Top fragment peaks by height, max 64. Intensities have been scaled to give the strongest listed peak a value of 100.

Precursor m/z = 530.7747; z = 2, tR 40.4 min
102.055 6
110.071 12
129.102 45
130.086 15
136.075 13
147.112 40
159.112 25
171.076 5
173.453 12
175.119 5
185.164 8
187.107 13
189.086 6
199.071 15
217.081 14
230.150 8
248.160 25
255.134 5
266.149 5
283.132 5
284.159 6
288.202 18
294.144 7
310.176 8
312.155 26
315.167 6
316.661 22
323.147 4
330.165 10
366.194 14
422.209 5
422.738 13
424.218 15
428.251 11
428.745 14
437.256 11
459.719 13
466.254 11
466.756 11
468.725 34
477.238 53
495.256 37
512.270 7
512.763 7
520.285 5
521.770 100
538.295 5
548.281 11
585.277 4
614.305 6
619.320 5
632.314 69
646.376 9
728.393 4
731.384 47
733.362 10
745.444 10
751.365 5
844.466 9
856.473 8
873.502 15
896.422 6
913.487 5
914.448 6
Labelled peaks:
- 147.11: y_1 +K
- 310.18: y_2 +Y
- 424.22: y_3 +N
- 495.26: y_4 +A
- 632.31: y_5 +H
- 316.66: y_5++
- 731.38: y_6 +V
- 366.19: y_6++
- 844.47: y_7 +I
- 422.74: y_7++
- 466.25: y_8++ +S
- 217.08: b_2 +ES
- 330.17: b_3 +I
- 751.37: b_7
- 129.10: y_1-H2O
- 130.09: y_1-NH3
- 913.49: y_8-H2O
- 199.07: b_2-H2O
- 312.16: b_3-H2O
- 548.28: b_5-H2O
- 619.32: b_6-H2O
- 733.36: b_7-H2O
- 896.42: b_8-H2O
- 102.06: a_1
- 189.09: a_2
- 521.77: p-H2O++
- 323.15: int HAN
- 110.07: Imm-H
- 136.08: Imm-Y
- 466.76: y_8++ isotope
Call: ESIVHANYK
Confidence: 99%
Mods: none
Error: -0.1 ppm
Explained intensity: 61%
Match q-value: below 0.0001
Source protein: Probable nitronate monooxygenase (CLOSTASPAR_01148, C0CVZ4)
Protein positions: 199-207
Species: [Clostridium] asparagiforme
Neutral mass: 1059.535 Da
Stretches of unproven order: none
Probable second peptide in the scan: SVQVEKLEK/2 at m/z 530.31, with b_2 187.11, b_3 315.17, y_5 646.38, y_6 745.44, y_7 873.50

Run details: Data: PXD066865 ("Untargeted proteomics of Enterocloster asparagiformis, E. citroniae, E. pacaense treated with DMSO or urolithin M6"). Conditions of this sample: material: cell lysate; treatment: vehicle (DMSO); time: 4 h. Peptides were produced with trypsin as the protease. Acquisition was done on Orbitrap Fusion.